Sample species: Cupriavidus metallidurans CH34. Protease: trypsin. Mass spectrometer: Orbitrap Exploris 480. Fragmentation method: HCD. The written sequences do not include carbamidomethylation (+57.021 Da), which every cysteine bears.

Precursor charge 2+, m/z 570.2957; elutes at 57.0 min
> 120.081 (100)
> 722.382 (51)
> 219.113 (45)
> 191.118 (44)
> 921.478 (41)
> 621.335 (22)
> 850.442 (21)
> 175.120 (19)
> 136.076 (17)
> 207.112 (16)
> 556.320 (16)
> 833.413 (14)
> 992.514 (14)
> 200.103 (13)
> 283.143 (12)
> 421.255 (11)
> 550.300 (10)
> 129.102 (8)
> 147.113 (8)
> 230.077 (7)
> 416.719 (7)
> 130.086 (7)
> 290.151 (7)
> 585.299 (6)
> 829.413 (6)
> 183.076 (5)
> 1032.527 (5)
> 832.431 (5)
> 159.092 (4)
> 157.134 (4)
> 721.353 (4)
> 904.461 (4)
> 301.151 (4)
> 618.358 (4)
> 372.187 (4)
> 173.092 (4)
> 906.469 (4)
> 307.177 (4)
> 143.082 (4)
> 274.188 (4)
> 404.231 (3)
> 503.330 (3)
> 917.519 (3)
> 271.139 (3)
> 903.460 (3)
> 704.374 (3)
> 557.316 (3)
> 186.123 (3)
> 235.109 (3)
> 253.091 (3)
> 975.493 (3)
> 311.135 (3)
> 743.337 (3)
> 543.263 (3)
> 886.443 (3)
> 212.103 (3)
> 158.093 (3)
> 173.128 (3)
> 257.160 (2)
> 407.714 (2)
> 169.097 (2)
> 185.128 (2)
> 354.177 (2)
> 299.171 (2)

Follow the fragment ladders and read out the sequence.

The precursor has m/z 570.2957 and charge 2+, which gives a neutral mass of 1138.577 Da.

With water plus a proton (19.018) as the starting point, the y ladder from the C-terminus reads:
y1 175.120: +156.102 = R
y2 274.188: +99.068 = V
y3 421.255: +147.067 = F
y4 550.300: +129.045 = E
y5 621.335: +71.035 = A
y6 722.382: +101.047 = T
y7 850.442: +128.060 = Q
y8 921.478: +71.036 = A
y9 992.514: +71.036 = A
From the last y ion up to MH+: 147.07 = F

Take a proton (1.007) as the start and read the b series from the N-terminus:
b2 219.113: +218.106 = tentatively A + F, order unknown
b3 290.151: +71.038 = A

Matched peptide: FAAQTAEFVR. Calculated mass: 1138.577 Da.

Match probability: 99%
Annotated peaks: 175.12: y1 +R; 274.19: y2 +V; 421.26: y3 +F; 550.30: y4 +E; 621.34: y5 +A; 722.38: y6 +T; 850.44: y7 +Q; 921.48: y8 +A; 992.51: y9 +A; 219.11: b2 +FA; 290.15: b3 +A; 158.09: y1-NH3; 257.16: y2-NH3; 404.23: y3-NH3; 704.37: y6-H2O; 832.43: y7-H2O; 833.41: y7-NH3; 416.72: y7-H2O^2; 903.46: y8-H2O; 975.49: y9-NH3; 191.12: a2; 143.08: internal AA; 173.09: internal TA; 200.10: internal AQ; 271.14: internal AAQ; 301.15: internal AQT; 372.19: internal AAQT; 120.08: imm(F)